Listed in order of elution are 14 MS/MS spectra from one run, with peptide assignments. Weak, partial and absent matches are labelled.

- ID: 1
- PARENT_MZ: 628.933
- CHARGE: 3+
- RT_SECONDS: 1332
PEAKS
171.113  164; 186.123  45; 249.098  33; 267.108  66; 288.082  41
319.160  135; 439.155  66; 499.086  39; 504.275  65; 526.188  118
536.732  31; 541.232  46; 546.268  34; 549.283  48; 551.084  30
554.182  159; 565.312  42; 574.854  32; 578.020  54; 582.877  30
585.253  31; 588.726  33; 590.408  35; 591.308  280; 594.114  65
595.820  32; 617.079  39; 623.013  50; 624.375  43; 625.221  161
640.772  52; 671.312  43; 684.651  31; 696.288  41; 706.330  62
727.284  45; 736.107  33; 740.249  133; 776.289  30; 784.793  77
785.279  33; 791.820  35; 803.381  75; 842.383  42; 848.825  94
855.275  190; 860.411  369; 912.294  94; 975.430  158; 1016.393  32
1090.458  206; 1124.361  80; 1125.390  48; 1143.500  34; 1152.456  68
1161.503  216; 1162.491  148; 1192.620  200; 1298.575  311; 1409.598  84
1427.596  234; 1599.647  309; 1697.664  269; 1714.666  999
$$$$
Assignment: unassigned

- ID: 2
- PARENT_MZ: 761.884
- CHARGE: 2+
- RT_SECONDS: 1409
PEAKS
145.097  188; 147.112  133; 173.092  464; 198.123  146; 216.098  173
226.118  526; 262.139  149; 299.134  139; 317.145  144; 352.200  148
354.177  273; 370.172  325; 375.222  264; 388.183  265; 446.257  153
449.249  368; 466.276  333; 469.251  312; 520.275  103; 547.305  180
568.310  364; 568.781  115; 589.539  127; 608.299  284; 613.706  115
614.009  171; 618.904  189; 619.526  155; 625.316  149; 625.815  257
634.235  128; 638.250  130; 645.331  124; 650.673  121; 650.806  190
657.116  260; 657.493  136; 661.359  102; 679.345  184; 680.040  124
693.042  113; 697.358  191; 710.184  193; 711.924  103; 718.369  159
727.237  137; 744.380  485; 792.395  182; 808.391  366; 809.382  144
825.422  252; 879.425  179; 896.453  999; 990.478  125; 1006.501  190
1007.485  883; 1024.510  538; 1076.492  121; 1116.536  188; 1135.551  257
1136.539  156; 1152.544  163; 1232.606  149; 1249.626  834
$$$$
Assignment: TATPQQAQEVH(cam)QK (likely, 70%) or another sequence or form (unlikely, 30%)
Marked peaks: {"y1+": 147.112, "y3+": 469.251, "y4+": 568.310, "y5+": 697.358, "y6+": 825.422, "y7+": 896.453, "y8+": 1024.510, "y10+": 1249.626, "y10++": 625.316, "b2+": 173.092, "y5-H2O+": 679.345, "y7-NH3+": 879.425, "y8-H2O+": 1006.501, "y8-NH3+": 1007.485, "y9-NH3+": 1135.551, "y10-NH3+": 1232.606, "b8-H2O+": 808.391, "b8-NH3+": 809.382, "a2+": 145.097, "internal PQ-CO": 198.123, "internal PQ": 226.118, "internal PQQ": 354.177}

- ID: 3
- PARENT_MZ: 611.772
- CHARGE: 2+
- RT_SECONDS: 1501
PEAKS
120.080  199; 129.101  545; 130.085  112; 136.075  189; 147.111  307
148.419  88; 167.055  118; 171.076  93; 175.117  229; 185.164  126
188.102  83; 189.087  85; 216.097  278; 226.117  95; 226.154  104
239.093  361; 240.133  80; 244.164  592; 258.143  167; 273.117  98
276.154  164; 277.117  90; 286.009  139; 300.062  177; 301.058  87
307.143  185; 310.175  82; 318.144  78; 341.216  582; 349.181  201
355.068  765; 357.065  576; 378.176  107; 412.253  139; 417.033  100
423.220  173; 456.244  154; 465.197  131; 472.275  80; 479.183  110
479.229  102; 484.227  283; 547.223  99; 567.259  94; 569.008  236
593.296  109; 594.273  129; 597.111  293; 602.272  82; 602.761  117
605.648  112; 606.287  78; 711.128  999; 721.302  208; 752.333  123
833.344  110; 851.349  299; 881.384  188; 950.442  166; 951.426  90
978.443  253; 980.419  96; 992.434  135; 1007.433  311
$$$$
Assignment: NTGVEGGETAC(cam)K (confident, 99%)
Modified residues: carbamidomethylation on C11 | Elemental formula: C47H79N15O21S | Matched intensity: 21% | Backbone bonds with an ion: 7 of 11 | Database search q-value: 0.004
Marked peaks: {"y1+": 147.111, "y2+": 307.143, "y3+": 378.176, "y4+": 479.229, "y8+": 851.349, "y10+": 1007.433, "b2+": 216.097, "b3+": 273.117, "y1-H2O+": 129.101, "y1-NH3+": 130.085, "y8-H2O+": 833.344, "a2+": 188.102, "prec-H2O++": 602.761}

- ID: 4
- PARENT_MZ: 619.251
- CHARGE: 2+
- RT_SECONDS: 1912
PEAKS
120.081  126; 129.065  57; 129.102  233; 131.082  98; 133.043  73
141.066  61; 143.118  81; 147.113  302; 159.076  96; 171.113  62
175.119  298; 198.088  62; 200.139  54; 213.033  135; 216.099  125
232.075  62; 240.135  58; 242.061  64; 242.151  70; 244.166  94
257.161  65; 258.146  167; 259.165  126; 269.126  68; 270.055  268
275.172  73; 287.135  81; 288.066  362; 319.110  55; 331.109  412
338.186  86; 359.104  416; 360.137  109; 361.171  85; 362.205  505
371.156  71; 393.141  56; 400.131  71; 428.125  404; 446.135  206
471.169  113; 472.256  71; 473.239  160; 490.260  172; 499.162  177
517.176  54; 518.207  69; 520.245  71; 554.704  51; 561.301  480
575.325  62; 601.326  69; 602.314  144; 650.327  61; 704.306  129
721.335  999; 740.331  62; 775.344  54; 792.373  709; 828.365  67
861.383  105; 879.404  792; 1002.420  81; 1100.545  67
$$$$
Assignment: C(pyrocam)SGASAC(cam)AQSQK (likely, 75%) or another sequence or form (unlikely, 25%)
Marked peaks: {"y1+": 147.113, "y2+": 275.172, "y3+": 362.205, "y4+": 490.260, "y5+": 561.301, "y6+": 721.335, "y6++": 361.171, "y7+": 792.373, "y8+": 879.404, "b3+": 288.066, "b4+": 359.104, "b5+": 446.135, "b6+": 517.176, "y1-H2O+": 129.102, "y2-H2O+": 257.161, "y2-NH3+": 258.146, "y4-H2O+": 472.256, "y4-NH3+": 473.239, "y6-NH3+": 704.306, "y7-NH3+": 775.344, "y8-H2O+": 861.383, "b2-H2O+": 213.033, "b3-H2O+": 270.055, "b5-H2O+": 428.125, "b6-H2O+": 499.162, "a4+": 331.109, "internal GA": 129.065, "internal AS-CO": 131.082, "internal AS-H2O": 141.066, "internal AS": 159.076, "internal QS-H2O": 198.088, "internal QS": 216.099, "internal AC(cam)": 232.075, "internal AQS-H2O": 269.126, "internal AQS": 287.135, "internal SAC(cam)": 319.110, "internal C(cam)AQ": 360.137, "imm(C(cam))": 133.043}

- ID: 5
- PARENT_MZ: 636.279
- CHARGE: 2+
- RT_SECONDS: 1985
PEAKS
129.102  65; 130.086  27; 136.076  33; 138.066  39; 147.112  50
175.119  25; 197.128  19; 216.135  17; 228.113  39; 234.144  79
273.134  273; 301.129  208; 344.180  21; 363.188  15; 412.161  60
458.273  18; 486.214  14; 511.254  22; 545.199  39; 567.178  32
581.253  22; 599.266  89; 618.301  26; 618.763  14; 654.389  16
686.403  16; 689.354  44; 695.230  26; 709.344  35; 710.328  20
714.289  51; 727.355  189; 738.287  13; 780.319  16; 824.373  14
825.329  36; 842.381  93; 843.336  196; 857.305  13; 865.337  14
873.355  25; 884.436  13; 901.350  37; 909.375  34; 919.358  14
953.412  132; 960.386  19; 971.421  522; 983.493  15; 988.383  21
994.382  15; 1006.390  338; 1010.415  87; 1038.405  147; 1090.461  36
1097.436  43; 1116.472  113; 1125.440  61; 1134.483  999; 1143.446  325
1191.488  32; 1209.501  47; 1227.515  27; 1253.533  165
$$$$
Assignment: no reliable match

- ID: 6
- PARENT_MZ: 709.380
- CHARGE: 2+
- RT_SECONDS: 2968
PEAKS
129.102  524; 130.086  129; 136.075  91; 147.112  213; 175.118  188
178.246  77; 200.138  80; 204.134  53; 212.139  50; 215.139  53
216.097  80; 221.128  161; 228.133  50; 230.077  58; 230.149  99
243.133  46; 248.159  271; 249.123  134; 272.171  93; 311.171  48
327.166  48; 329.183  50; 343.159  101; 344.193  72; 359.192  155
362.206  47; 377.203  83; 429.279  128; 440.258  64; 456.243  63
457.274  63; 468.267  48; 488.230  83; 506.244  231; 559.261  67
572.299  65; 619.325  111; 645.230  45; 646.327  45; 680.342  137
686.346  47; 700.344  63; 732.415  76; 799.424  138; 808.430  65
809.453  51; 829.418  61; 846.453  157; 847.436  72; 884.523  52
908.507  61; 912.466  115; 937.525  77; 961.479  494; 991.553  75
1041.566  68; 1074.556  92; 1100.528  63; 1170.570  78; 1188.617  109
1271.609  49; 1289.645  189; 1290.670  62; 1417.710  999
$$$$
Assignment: KTNIN(deam)NLIEETK (probable, 95%)
Modified residues: deamidation on N5 | Elemental formula: C60H104N16O23 | Matched intensity: 59% | Backbone bonds with an ion: 11 of 11 | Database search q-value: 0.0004
Marked peaks: {"y1+": 147.112, "y2+": 248.159, "y3+": 377.203, "y4+": 506.244, "y5+": 619.325, "y6+": 732.415, "y7+": 846.453, "y8+": 961.479, "y9+": 1074.556, "y10+": 1188.617, "y11+": 1289.645, "b2+": 230.149, "b3+": 344.193, "b4+": 457.274, "b5+": 572.299, "b6+": 686.346, "b7+": 799.424, "b9+": 1041.566, "y1-H2O+": 129.102, "y1-NH3+": 130.086, "y3-H2O+": 359.192, "y4-H2O+": 488.230, "y7-NH3+": 829.418, "b2-H2O+": 212.139, "b3-NH3+": 327.166, "b4-NH3+": 440.258, "a4+": 429.279, "internal NI-CO": 200.138, "internal IE-CO": 215.139, "internal TN": 216.097, "internal NI": 228.133, "internal N(deam)N": 230.077, "internal IE": 243.133, "internal TNI-H2O": 311.171, "internal TNI": 329.183, "internal NIN(deam)": 343.159, "internal IN(deam)NL": 456.243}

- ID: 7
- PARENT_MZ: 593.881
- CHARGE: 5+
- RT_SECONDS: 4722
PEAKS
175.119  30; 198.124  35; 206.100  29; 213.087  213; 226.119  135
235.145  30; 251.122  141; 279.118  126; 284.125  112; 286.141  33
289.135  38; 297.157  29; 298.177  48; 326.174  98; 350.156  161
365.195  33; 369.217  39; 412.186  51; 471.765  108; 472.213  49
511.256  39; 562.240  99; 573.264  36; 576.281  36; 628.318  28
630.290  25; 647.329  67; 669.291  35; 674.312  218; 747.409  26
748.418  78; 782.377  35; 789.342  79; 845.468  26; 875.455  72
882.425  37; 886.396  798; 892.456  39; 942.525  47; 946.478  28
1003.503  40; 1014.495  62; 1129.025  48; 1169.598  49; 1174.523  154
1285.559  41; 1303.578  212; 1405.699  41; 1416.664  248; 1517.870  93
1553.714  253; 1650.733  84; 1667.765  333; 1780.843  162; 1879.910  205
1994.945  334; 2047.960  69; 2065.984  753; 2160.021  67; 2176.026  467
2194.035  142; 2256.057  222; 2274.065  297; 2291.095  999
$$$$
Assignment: MFAPDIPQADVINHLEC(cam)KPDTTHC(cam)R (confident, 99%)
Modified residues: carbamidomethylation on C17 and carbamidomethylation on C24 | Elemental formula: C126H197N37O40S3 | Matched intensity: 81% | Backbone bonds with an ion: 21 of 24 | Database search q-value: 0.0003
Marked peaks: {"y1+": 175.119, "y3+": 472.213, "y4+": 573.264, "y5+": 674.312, "y6+": 789.342, "y7+": 886.396, "y8+": 1014.495, "y9+": 1174.523, "y10+": 1303.578, "y11+": 1416.664, "y12+": 1553.714, "y13+": 1667.765, "y14+": 1780.843, "y15+": 1879.910, "y16+": 1994.945, "y17+": 2065.984, "y18+": 2194.035, "y19+": 2291.095, "b2+": 279.118, "b3+": 350.156, "b5+": 562.240, "y10-H2O+": 1285.559, "y13-NH3+": 1650.733, "y17-H2O+": 2047.960, "y18-H2O+": 2176.026, "b8-H2O+": 882.425, "a2+": 251.122, "internal PQ-CO": 198.124, "internal PD": 213.087, "internal PQ": 226.119, "internal APD": 284.125, "internal ADV": 286.141, "internal C(cam)K": 289.135, "internal PQA": 297.157, "internal PDI": 326.174, "internal INH": 365.195, "internal PQAD": 412.186, "internal PQADV": 511.256}

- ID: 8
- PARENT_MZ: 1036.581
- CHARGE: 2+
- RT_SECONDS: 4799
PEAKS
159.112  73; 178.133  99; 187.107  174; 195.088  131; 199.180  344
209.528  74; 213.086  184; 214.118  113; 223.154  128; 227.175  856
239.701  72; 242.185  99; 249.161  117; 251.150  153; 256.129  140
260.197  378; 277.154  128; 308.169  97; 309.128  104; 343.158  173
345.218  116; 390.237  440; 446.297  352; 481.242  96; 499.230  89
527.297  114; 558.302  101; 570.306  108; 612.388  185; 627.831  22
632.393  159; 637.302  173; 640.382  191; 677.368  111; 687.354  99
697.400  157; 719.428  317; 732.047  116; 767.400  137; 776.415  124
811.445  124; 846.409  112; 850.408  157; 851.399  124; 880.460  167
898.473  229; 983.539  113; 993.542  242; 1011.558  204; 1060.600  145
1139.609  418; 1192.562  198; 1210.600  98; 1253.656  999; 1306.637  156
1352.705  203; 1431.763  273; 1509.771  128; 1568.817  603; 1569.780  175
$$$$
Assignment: ILYLHGNSIQNVSSVSVLK picked at isotope +1 (confident, 99%)
Modified residues: none | Elemental formula: C93H155N25O28 | Matched intensity: 74% | Backbone bonds with an ion: 14 of 18 | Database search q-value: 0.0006
Marked peaks: {"y2+": 260.197, "y4+": 446.297, "y6+": 632.393, "y7+": 719.428, "y10+": 1060.600, "y14+": 1431.763, "y15+": 1568.817, "b2+": 227.175, "b3+": 390.237, "b5+": 640.382, "b6+": 697.400, "b7+": 811.445, "b8+": 898.473, "b9+": 1011.558, "b10+": 1139.609, "b10++": 570.306, "b11+": 1253.656, "b12+": 1352.705, "y2-H2O+": 242.185, "y15-NH3++": 776.415, "b8-H2O+": 880.460, "b9-H2O+": 993.542, "b14-NH3+": 1509.771, "a2+": 199.180, "a5+": 612.388, "internal VS-CO": 159.112, "internal VS": 187.107, "internal HG": 195.088, "internal NV": 214.118, "internal LH-CO": 223.154, "internal LH": 251.150, "internal LY": 277.154, "internal LHG": 308.169, "internal HGN": 309.128, "internal LYLH": 527.297}

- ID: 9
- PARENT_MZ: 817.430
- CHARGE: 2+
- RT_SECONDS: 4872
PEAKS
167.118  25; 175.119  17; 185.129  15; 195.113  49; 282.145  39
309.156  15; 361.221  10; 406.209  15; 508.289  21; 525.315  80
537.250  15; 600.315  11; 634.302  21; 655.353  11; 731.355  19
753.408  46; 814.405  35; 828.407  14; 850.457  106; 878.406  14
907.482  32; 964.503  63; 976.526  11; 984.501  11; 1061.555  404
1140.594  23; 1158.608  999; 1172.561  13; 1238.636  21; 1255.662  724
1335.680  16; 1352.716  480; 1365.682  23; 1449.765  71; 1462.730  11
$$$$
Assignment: IGPPEYTMIGSQIAR picked at isotope +1 (possible, 60%) or ESRVQGHTRPFYR picked at isotope +1 (unlikely, 10%) or another sequence or form (unlikely, 30%)
Marked peaks for the leading candidate: {"y1+": 175.119, "y9+": 976.526, "y12+": 1365.682, "y13+": 1462.730, "b9-H2O+": 984.501}

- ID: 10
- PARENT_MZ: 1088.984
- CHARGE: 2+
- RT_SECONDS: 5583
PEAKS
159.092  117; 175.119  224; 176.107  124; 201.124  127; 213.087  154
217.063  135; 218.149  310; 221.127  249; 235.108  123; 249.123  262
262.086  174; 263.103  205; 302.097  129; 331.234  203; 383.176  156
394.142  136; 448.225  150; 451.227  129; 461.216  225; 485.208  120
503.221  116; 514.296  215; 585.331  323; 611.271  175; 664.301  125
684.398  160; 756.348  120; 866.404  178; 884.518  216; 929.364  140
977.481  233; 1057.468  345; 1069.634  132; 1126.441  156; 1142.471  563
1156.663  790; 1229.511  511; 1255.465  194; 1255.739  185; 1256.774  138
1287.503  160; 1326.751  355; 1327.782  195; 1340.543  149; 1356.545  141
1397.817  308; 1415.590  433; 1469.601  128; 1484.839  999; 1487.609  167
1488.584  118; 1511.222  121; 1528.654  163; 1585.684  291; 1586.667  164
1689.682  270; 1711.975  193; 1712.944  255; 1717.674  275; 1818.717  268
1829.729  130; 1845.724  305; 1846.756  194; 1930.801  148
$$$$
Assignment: FTVDEGLWGDSEETEELAK with a sodium ion in place of a proton (+21.982 Da) (unlocalised) (probable, 90%)
Marked peaks: {"y2+": 218.149, "y3+": 331.234, "y12+": 1415.590, "y13+": 1528.654, "y14+": 1585.684, "b2+": 249.123, "b10+": 1142.471, "b11+": 1229.511, "b13+": 1487.609, "b15+": 1717.674, "b16+": 1846.756, "y2-NH3+": 201.124, "b12-H2O+": 1340.543, "b13-H2O+": 1469.601, "a2+": 221.127, "a15+": 1689.682, "a16+": 1818.717, "internal DEG": 302.097, "imm(W)": 159.092}

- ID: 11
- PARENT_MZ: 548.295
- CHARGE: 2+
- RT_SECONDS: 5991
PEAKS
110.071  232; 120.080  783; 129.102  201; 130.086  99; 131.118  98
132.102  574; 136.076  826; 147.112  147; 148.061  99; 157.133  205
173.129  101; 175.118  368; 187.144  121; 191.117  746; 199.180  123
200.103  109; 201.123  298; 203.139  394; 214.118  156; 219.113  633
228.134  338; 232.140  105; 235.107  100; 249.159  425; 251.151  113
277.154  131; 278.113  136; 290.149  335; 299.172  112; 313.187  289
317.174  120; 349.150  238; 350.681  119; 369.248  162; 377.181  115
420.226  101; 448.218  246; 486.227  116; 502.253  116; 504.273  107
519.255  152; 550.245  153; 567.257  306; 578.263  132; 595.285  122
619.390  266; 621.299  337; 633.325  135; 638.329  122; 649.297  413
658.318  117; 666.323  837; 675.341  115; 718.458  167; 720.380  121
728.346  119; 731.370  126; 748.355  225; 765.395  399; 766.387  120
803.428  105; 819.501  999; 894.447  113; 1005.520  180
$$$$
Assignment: AFAYNVVQAL (confident, 99%)
Modified residues: none | Elemental formula: C52H78N12O14 | Matched intensity: 52% | Backbone bonds with an ion: 7 of 9 | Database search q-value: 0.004
Marked peaks: {"y1+": 132.102, "y2+": 203.139, "b2+": 219.113, "b3+": 290.149, "b5+": 567.257, "b6+": 666.323, "b7+": 765.395, "y3-H2O+": 313.187, "b6-NH3+": 649.297, "a2+": 191.117, "a6+": 638.329, "internal QA": 200.103, "internal NV": 214.118, "internal VQ": 228.134, "internal AY": 235.107, "internal YN": 278.113, "internal VQA": 299.172, "internal AYN": 349.150, "internal YNV": 377.181, "internal AYNV": 448.218, "imm(F)": 120.080, "imm(Y)": 136.076}

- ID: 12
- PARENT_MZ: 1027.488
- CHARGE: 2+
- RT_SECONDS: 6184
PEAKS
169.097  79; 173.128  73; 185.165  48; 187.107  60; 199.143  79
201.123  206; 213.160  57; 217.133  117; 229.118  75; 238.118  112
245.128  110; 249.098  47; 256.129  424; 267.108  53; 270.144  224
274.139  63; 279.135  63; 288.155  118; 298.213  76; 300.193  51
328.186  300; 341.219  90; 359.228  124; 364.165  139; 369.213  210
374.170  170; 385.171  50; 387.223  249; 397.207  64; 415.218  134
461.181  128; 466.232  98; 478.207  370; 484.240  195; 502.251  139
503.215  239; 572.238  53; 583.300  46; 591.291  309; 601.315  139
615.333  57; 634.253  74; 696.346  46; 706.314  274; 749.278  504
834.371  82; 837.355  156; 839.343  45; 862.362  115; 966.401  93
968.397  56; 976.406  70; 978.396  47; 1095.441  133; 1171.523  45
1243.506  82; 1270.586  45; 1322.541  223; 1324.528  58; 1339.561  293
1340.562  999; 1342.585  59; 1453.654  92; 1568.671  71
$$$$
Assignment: VSSLVDIPFEEMDINGC(cam)K picked at isotope +1 (confident, 98%)
Modified residues: carbamidomethylation on C17 | Elemental formula: C88H141N21O31S2 | Matched intensity: 69% | Backbone bonds with an ion: 12 of 17 | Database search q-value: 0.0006
Marked peaks: {"y3+": 364.165, "y4+": 478.207, "y5+": 591.291, "y6+": 706.314, "y7+": 837.355, "y8+": 966.401, "y9+": 1095.441, "y11+": 1339.561, "b2+": 187.107, "b3+": 274.139, "b4+": 387.223, "b6+": 601.315, "y4-NH3+": 461.181, "y11-NH3+": 1322.541, "b2-H2O+": 169.097, "b3-H2O+": 256.129, "b4-H2O+": 369.213, "a4+": 359.228, "internal SSL-H2O": 270.144, "internal SSL": 288.155, "internal SLV": 300.193, "internal LVD": 328.186, "internal PFE": 374.170, "internal SLVD": 415.218, "internal PFEE": 503.215, "internal PFEEM": 634.253, "internal PFEEMD": 749.278, "y11+ M+1": 1340.562}

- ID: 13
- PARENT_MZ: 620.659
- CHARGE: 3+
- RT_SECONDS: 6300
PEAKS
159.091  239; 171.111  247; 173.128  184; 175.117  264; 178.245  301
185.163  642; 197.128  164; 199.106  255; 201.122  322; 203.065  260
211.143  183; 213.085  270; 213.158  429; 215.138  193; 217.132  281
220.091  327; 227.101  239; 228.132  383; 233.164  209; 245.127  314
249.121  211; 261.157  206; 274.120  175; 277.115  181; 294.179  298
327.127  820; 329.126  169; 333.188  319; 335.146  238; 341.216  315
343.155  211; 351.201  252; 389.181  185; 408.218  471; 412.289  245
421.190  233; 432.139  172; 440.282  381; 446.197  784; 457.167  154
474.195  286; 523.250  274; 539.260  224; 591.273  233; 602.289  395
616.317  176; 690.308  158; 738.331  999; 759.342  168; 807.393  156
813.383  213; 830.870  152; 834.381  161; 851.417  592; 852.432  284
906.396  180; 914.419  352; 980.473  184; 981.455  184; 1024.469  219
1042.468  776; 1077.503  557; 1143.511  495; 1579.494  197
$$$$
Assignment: IVAGVLN(deam)NPELFEEWK picked at isotope +1 (possible, 45%) or IVAGVLNN(deam)PELFEEWK picked at isotope +1 (possible, 45%)
Marked peaks for the leading candidate: {"y2+": 333.188, "y4+": 591.273, "y5+": 738.331, "y6+": 851.417, "y7+": 980.473, "y8+": 1077.503, "y8++": 539.260, "b2+": 213.158, "b4+": 341.216, "b5+": 440.282, "y6-NH3+": 834.381, "a2+": 185.163, "a5+": 412.289, "internal VAG": 228.132, "internal N(deam)NP": 327.127, "internal LN(deam)N": 343.155, "imm(W)": 159.091}

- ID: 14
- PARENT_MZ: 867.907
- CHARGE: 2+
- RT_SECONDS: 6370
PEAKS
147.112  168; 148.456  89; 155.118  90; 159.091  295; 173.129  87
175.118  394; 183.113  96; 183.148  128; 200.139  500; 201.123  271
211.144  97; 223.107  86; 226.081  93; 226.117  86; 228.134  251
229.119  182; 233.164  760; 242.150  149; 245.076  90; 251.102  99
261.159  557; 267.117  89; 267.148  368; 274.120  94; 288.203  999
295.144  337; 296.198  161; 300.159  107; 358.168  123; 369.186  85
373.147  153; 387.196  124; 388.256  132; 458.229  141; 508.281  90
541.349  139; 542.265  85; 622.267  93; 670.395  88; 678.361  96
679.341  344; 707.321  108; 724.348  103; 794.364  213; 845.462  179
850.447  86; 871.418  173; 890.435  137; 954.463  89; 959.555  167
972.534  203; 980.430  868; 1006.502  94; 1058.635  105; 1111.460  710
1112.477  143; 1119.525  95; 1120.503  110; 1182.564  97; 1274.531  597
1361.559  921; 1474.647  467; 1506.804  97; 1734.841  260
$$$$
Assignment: FLLSYMGEDFED(me)VR (possible, 40%) or FLLSYMGEDFE(me)DVR (unlikely, 30%) or FLLSYMGEDFEDVR(me) (unlikely, 5%) or another sequence or form (unlikely, 25%)
Marked peaks for the leading candidate: {"y1+": 175.118, "y5+": 679.341, "y6+": 794.364, "y8+": 980.430, "y9+": 1111.460, "y10+": 1274.531, "y11+": 1361.559, "y12+": 1474.647, "b2+": 261.159, "a2+": 233.164, "internal LS-CO": 173.129, "internal LS-H2O": 183.113, "internal LS": 201.123, "internal SY-CO": 223.107, "internal D(me)V": 229.119, "internal ED": 245.076, "internal SY": 251.102}

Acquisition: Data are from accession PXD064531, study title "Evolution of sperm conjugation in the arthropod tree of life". The study traces how sperm conjugation evolved across arthropods and uses comparative proteomics of spermatostyles (sperm conjugate structures) from true bugs to test for molecular convergence with beetles. Spermatostyles pooled from several males were prepared in two replicate samples per species, each split into four gel slices. Sample details: organism: Cuerna striata; material: spermatostyles (pooled from several males); extract: SDS-PAGE gel slice, in-gel tryptic digest; fraction: gel slice 4. Protein digestion was performed with trypsin. The mass spectrometer was Orbitrap Fusion Lumos.